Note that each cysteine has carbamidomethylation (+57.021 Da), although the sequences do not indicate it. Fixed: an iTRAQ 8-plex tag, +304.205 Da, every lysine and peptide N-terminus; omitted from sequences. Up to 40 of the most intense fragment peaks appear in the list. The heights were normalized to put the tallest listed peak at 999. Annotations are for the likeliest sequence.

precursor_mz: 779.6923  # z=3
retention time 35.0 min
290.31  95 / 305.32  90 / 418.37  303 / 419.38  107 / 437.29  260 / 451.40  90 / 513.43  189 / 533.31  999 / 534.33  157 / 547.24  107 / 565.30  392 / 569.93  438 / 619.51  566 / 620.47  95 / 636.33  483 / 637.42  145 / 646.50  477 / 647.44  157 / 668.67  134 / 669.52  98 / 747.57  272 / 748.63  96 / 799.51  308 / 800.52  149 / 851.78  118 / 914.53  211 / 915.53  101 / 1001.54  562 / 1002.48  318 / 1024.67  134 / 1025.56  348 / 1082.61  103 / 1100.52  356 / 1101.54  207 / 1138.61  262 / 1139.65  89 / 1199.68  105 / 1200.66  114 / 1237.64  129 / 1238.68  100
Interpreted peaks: [(290.31, "y(2)"), (437.29, "y(3)"), (565.30, "y(4)"), (636.33, "y(5)"), (799.51, "y(6)"), (914.53, "y(7)"), (1001.54, "y(8)"), (1100.52, "y(9)"), (1199.68, "y(10)"), (1025.56, "b(6)"), (513.43, "b(6)++"), (1138.61, "b(7)"), (569.93, "b(7)++"), (1237.64, "b(8)"), (619.51, "b(8)++"), (851.78, "b(12)++"), (1024.67, "b(15)++"), (547.24, "y(4)-H2O"), (637.42, "y(5) isotope"), (800.52, "y(6) isotope"), (915.53, "y(7) isotope"), (1002.48, "y(8) isotope"), (1101.54, "y(9) isotope"), (1139.65, "b(7) isotope"), (1238.68, "b(8) isotope")]
Interpretation: TDM(ox)DNQIVVSDYAQM(ox)DR
Reliability: 0.99
Other possibilities: none
Molecular formula: C88[13C]7H153N26[15N]O37S2
Calculated mass: 2336.0567 Da
Precursor mass error: -0.7 ppm
Bond coverage: 10 of 16
Protein match: T-complex protein 1 subunit delta (Cct4, Q7TPB1)
Residues: 258-274
Neutral mass: 2336.055 Da

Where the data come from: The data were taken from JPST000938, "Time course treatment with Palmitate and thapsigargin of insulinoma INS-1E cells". The sample was obtained from Rattus rattus. The sample: material: INS-1E insulinoma cells; strain: INS-1E. The peptides come from proteins digested with trypsin. Spectra were acquired by CID fragmentation; the instrument was LTQ Orbitrap Velos. Expect fragment mass errors of up to 0.5 m/z.